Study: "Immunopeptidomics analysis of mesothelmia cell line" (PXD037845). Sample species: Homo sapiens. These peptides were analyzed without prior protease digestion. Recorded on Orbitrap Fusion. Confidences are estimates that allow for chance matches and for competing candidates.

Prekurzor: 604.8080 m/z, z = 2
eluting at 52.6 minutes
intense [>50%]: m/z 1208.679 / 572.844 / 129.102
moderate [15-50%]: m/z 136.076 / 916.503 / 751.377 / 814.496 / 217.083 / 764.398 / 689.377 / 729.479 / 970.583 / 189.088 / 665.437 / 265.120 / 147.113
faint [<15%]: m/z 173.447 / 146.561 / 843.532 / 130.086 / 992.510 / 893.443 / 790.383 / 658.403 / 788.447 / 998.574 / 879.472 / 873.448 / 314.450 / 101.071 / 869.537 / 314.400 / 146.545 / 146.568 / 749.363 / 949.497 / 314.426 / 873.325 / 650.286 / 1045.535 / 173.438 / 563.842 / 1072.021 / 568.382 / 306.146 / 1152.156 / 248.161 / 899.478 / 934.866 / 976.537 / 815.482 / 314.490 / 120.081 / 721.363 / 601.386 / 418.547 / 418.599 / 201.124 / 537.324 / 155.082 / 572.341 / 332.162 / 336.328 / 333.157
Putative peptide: YEQVNRITW
Estimated probability: 0.99
PTMs: none; Formula: C55H81N15O16; Backbone bonds with an ion: 6 of 8; Species: Homo sapiens; Order taken from the database: N5-R6, T8-W9
Annotated peaks:
101.071  Imm-Q
136.076  Imm-Y
265.120  a_2
306.146  y_2
689.377  y_5
788.447  y_6
790.383  b_6
899.478  y_7-NH3
916.503  y_7
1045.535  y_8